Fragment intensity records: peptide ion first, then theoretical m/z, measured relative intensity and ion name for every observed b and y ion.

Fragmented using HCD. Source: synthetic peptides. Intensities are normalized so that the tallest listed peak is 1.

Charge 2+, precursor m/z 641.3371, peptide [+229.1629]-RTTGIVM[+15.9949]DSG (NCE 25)
1. 163.071  0.02 "y2"
2. 278.098  0.03 "y3"
3. 379.740  0.02 "b5^2"
4. 386.271  0.01 "b1"
5. 425.134  0.06 "y4"
6. 429.274  0.04 "b6^2"
7. 502.792  0.13 "b7^2"
8. 524.202  0.03 "y5"
9. 560.305  1.00 "b8^2"
10. 603.821  0.23 "b9^2"
11. 758.472  0.05 "b5"
12. 857.541  0.06 "b6"
13. 896.403  0.02 "y9"
14. 1004.576  0.03 "b7"

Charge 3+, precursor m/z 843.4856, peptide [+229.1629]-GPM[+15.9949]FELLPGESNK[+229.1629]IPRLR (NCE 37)
1. 175.119  0.70 "y1"
2. 271.182  0.03 "y4^2"
3. 287.192  0.91 "b1"
4. 288.203  0.27 "y2"
5. 327.724  0.03 "y5^2"
6. 384.244  0.05 "b2"
7. 506.353  0.12 "y6^2"
8. 531.280  0.23 "b3"
9. 541.357  0.49 "y4"
10. 563.375  0.08 "y7^2"
11. 606.891  0.80 "y8^2"
12. 654.441  0.08 "y5"
13. 671.412  0.08 "y9^2"
14. 678.348  0.18 "b4"
15. 748.449  1.00 "y11^2"
16. 804.991  0.23 "y12^2"
17. 807.391  0.30 "b5"
18. 861.533  0.38 "y13^2"
19. 920.475  0.26 "b6"
20. 926.054  0.14 "y14^2"
21. 999.589  0.20 "y15^2"
22. 1033.559  0.11 "b7"
23. 1177.669  0.07 "b17^2"
24. 1212.774  0.08 "y8"
25. 1495.891  0.15 "y11"

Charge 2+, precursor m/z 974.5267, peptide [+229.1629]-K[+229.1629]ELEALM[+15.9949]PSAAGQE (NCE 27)
1. 276.119  0.10 "y2"
2. 333.140  0.07 "y3"
3. 404.178  0.10 "y4"
4. 475.215  0.10 "y5"
5. 562.247  0.02 "y6"
6. 587.428  0.06 "b1"
7. 645.381  0.95 "b7^2"
8. 659.299  1.00 "y7"
9. 693.907  0.03 "b8^2"
10. 716.471  0.06 "b2"
11. 737.423  0.30 "b9^2"
12. 772.942  0.49 "b10^2"
13. 806.335  0.09 "y8"
14. 808.460  0.68 "b11^2"
15. 829.555  0.05 "b3"
16. 836.971  0.20 "b12^2"
17. 901.000  0.34 "b13^2"
18. 958.597  0.14 "b4"
19. 990.456  0.02 "y10"
20. 1029.635  0.11 "b5"
21. 1142.719  0.25 "b6"
22. 1289.754  0.38 "b7"
23. 1473.839  0.02 "b9"
24. 1544.876  0.02 "b10"

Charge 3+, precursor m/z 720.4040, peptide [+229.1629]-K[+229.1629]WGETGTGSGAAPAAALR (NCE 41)
1. 175.119  1.00 "y1"
2. 288.203  0.11 "y2"
3. 294.218  0.26 "b1^2"
4. 299.687  0.15 "y6^2"
5. 359.240  0.10 "y3"
6. 387.257  0.13 "b2^2"
7. 415.768  0.29 "b3^2"
8. 480.289  0.75 "b4^2"
9. 501.314  0.22 "y5"
10. 530.813  0.30 "b5^2"
11. 559.324  0.38 "b6^2"
12. 587.428  0.25 "b1"
13. 598.367  0.90 "y6"
14. 609.848  0.28 "b7^2"
15. 638.359  0.33 "b8^2"
16. 669.404  0.36 "y7"
17. 681.875  0.36 "b9^2"
18. 710.385  0.96 "b10^2"
19. 740.441  0.16 "y8"
20. 745.904  0.86 "b11^2"
21. 773.507  0.04 "b2"
22. 781.422  0.60 "b12^2"
23. 797.463  0.34 "y9"
24. 865.467  0.07 "b14^2"
25. 884.495  0.21 "y10"
26. 941.516  0.40 "y11"
27. 959.571  0.10 "b4"
28. 1042.564  0.13 "y12"
29. 1099.585  0.22 "y13"
30. 1200.633  0.18 "y14"
31. 1386.697  0.11 "y16"
32. 1490.800  0.03 "b11"
33. 1561.838  0.03 "b12"
34. 1572.776  0.06 "y17"

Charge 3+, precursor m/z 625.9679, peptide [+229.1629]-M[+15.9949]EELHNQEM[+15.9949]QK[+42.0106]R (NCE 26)
1. 175.119  0.09 "y1"
2. 345.224  0.03 "y2"
3. 443.221  0.32 "b5^2"
4. 473.283  0.05 "y3"
5. 496.235  0.12 "y7^2"
6. 500.242  0.25 "b6^2"
7. 506.248  0.04 "b2"
8. 564.271  0.18 "b7^2"
9. 564.764  0.32 "y8^2"
10. 621.306  1.00 "y9^2"
11. 628.793  0.14 "b8^2"
12. 635.291  0.36 "b3"
13. 748.375  0.19 "b4"
14. 749.361  0.24 "y5"
15. 766.340  0.03 "b10^2"
16. 851.392  0.03 "b11^2"
17. 877.420  0.13 "y6"
18. 885.434  0.07 "b5"
19. 991.463  0.17 "y7"

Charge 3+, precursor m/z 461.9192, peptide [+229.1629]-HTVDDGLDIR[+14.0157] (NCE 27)
1. 184.118  0.05 "b1^2"
2. 189.135  0.11 "y1"
3. 234.642  0.25 "b2^2"
4. 265.668  0.02 "y4^2"
5. 284.176  0.16 "b3^2"
6. 302.219  1.00 "y2"
7. 341.690  0.51 "b4^2"
8. 367.229  0.31 "b1"
9. 399.203  0.37 "b5^2"
10. 417.246  0.44 "y3"
11. 427.714  0.38 "b6^2"
12. 468.277  0.49 "b2"
13. 484.256  0.03 "b7^2"
14. 530.330  0.10 "y4"
15. 541.769  0.21 "b8^2"
16. 567.345  0.11 "b3"
17. 587.351  0.35 "y5"
18. 682.372  0.10 "b4"
19. 702.378  0.32 "y6"
20. 797.399  0.04 "b5"
21. 817.405  0.88 "y7"
22. 854.421  0.17 "b6"
23. 916.473  0.04 "y8"

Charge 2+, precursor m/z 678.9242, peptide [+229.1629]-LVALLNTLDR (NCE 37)
1. 175.119  1.00 "y1"
2. 290.146  0.05 "y2"
3. 343.254  0.61 "b1"
4. 403.230  0.04 "y3"
5. 442.323  0.37 "b2"
6. 504.278  0.05 "y4"
7. 513.360  0.41 "b3"
8. 618.321  0.08 "y5"
9. 626.444  0.54 "b4"
10. 731.405  0.13 "y6"
11. 739.528  0.33 "b5"
12. 844.489  0.12 "y7"
13. 853.571  0.16 "b6"
14. 915.526  0.34 "y8"
15. 954.619  0.10 "b7"
16. 1014.594  0.45 "y9"
17. 1067.703  0.02 "b8"
18. 1182.729  0.18 "b9"